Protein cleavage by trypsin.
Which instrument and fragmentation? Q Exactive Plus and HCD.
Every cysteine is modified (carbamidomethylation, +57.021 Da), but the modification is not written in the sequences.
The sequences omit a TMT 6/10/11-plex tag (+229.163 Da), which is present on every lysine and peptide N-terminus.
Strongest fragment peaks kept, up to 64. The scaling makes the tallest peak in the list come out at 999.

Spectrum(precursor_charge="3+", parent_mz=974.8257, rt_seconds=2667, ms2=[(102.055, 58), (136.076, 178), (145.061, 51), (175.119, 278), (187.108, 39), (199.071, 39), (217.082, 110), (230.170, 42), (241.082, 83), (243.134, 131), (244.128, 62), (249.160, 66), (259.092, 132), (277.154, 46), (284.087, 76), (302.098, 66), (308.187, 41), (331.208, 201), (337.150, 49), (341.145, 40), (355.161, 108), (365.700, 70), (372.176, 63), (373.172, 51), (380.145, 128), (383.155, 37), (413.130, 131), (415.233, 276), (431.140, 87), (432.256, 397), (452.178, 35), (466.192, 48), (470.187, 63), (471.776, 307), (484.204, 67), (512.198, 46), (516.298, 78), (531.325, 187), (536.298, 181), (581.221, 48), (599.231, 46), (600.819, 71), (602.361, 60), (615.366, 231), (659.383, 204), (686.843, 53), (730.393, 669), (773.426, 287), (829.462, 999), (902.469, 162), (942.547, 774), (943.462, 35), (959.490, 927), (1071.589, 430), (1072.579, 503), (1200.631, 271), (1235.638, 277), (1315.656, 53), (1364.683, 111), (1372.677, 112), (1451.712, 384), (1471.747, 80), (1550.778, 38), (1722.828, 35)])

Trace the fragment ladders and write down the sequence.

Converting the precursor at m/z 974.8257 (3+) to neutral mass gives 2921.455 Da.

y ions read from the C-terminal end; the starting point is water plus a proton (19.018):
y1 175.119: +156.101 = R
y? 331.208: +156.089 = perhaps R, or G + V (order unknown)
y? 432.256: +101.048 = T
y? 531.325: +99.069 = V
y? 602.361: +71.036 = A
y? 659.383: +57.022 = G
y? 773.426: +114.043 = N
y? 902.469: +129.043 = E
y? 959.490: +57.021 = G
y? 1072.579: +113.089 = L/I
y? 1235.638: +163.059 = Y
y? 1364.683: +129.045 = E
y? 1451.712: +87.029 = S
y? 1550.778: +99.066 = V
y? 1722.828: +172.050 = perhaps D + G (order unknown)
From the end of the y ladder to the whole peptide (MH+): 1199.63 = a gap that this step does not resolve

b-ion ladder, read starting at the N-terminus, from a single proton (1.007):
b? 516.298: +515.291 = a gap that this step does not resolve
b? 615.366: +99.068 = V
b? 730.393: +115.027 = D
b? 829.462: +99.069 = V
b? 942.547: +113.085 = L/I
b? 1071.589: +129.042 = E
b? 1200.631: +129.042 = E
b? 1315.656: +115.025 = a gap consistent with D
b? 1372.677: +57.021 = G
b? 1471.747: +99.070 = V

Combined: <515.291>VDVLEE<115.025>GVSEYLGENGAVT<156.089>R. These steps give only the mass of each gap. Each L may be isoleucine.

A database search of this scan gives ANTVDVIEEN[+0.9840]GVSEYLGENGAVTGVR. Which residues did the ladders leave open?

515.291: [+229.1629]-ANT, 515.291 by calculation
115.025: N[+0.9840], 115.027 by calculation
156.089: GV, 156.090 by calculation
Peptide mass: 2921.446 Da (calculated).

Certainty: near certain, 99%
Peak annotations:
E immonium 102.055
Y immonium 136.076
y1 175.119
int VS 187.108
int SE-H2O 199.071
int SE 217.082
intact tag 230.170
int EE-H2O 241.082
int IE 243.134
int GVS 244.128
int YL-CO 249.160
int EE 259.092
int YL 277.154
int EN[+0.9840]G-H2O 284.087
int EN[+0.9840]G 302.098
y3 331.208
int IEE 372.176
int GVSE 373.172
int SEY 380.145
y4-NH3 415.233
int EEN[+0.9840]G 431.140
y4 432.256
b3 516.298
y5 531.325
y6 602.361
b4 615.366
y7 659.383
b5 730.393
y8 773.426
b6 829.462
y9 902.469
b7 942.547
y10 959.490
b8 1071.589
y11 1072.579
b9 1200.631
y12 1235.638
b10 1315.656
y13 1364.683
b11 1372.677
y14 1451.712
b12 1471.747
y15 1550.778
y17 1722.828